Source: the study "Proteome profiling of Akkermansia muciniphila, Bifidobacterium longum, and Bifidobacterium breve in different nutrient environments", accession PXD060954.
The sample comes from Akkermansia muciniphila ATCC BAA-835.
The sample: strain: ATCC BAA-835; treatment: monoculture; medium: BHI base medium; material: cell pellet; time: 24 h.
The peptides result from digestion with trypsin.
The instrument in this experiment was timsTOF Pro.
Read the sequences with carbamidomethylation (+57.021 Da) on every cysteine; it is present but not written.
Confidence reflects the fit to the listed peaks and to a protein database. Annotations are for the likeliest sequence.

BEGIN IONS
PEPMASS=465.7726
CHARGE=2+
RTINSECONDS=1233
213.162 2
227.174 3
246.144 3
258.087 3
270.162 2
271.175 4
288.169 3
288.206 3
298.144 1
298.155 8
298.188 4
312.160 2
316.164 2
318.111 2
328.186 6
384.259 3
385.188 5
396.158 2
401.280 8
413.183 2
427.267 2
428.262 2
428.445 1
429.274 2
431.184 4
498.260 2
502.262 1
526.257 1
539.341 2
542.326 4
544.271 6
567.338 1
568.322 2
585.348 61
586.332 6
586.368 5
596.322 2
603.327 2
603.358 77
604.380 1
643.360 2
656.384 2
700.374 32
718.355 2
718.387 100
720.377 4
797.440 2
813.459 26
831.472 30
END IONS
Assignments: b2 (213.162); internal-IL (227.174); y2-NH3 (271.175); internal-W[Oxidation]I-CO (288.169); y2 (288.206); internal-W[Oxidation]I (316.164); internal-DW[Oxidation] (318.111); b3 (328.186); y3-NH3 (384.259); y3 (401.280); y4-H2O (585.348); y4-NH3 (586.332); y4 (603.358); y5-H2O (700.374); y5 (718.387); y6-H2O (813.459); y6 (831.472)
Leading candidate: VLDW[Oxidation]ILR
Match probability: 0.90
Formula: C44H71N11O11 | Calculated mass: 929.5335 Da | Intensity explained: 81% | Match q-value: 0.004 | Protein: Phosphoenolpyruvate carboxykinase [GTP] (pckG, B2URF0) | Location: 523-529 | Residues whose order the peaks leave open: L6-R7